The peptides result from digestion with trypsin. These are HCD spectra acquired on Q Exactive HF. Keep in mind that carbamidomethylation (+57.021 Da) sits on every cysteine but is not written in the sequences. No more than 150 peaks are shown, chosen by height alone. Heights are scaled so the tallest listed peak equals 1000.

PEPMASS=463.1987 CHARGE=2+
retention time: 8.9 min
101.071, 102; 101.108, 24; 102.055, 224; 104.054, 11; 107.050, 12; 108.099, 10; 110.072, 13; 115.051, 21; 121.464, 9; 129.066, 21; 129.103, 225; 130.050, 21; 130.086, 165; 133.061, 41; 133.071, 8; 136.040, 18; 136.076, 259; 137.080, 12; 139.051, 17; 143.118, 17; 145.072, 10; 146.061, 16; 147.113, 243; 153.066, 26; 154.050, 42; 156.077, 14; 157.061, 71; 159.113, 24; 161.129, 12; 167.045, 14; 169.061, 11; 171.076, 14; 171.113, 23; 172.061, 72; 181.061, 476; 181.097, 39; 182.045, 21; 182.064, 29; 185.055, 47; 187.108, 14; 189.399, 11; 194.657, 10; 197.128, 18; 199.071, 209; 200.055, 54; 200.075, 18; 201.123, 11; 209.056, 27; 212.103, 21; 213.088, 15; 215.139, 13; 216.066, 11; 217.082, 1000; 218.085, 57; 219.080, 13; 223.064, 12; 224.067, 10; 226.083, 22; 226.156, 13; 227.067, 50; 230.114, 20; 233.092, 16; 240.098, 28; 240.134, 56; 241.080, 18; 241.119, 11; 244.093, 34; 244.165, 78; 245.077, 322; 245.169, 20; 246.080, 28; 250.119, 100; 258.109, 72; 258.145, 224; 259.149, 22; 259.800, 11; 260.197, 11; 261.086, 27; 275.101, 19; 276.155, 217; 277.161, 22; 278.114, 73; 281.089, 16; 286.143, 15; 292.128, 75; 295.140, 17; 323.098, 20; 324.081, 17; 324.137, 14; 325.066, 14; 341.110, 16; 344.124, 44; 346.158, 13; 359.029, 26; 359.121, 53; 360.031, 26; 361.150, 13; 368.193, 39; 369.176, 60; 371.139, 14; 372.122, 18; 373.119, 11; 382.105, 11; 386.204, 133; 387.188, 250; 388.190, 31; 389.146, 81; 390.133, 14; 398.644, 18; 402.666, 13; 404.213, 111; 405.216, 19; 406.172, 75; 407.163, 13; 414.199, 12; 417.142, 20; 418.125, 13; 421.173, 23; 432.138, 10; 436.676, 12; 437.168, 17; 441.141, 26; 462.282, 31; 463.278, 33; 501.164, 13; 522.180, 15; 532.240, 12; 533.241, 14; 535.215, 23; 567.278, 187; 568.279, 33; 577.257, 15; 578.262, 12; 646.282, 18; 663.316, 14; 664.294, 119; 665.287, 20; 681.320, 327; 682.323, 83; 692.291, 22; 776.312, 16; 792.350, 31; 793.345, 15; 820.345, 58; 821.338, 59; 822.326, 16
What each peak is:
147.113,y1
276.155,y2
404.213,y3
567.278,y4
681.320,y5
245.077,b2
359.121,b3
522.180,b4
129.103,y1-H2O
130.086,y1-NH3
258.145,y2-H2O
386.204,y3-H2O
387.188,y3-NH3
663.316,y5-H2O
664.294,y5-NH3
792.350,y6-H2O
227.067,b2-H2O
341.110,b3-H2O
217.082,a2
226.083,internal-EN-H2O
230.114,internal-QE-CO
240.098,internal-QE-H2O
244.093,internal-EN
250.119,internal-NY-CO
258.109,internal-QE
278.114,internal-NY
292.128,internal-YQ
406.172,internal-NYQ
421.173,internal-YQE
535.215,internal-ENYQ
101.071,imm. Q
101.108,imm. K
102.055,imm. E
136.076,imm. Y
137.080,imm. Y 13C
218.085,a2 13C
246.080,b2 13C
259.149,y2-H2O 13C
277.161,y2 13C
388.190,y3-NH3 13C
405.216,y3 13C
568.279,y4 13C
682.323,y5 13C
ID: DENYQEK, firm
Modified residues: none
Share of listed intensity explained: 64%
Cleavages seen: 5 of 6
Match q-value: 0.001
Residues the ladder does not order: D1-E2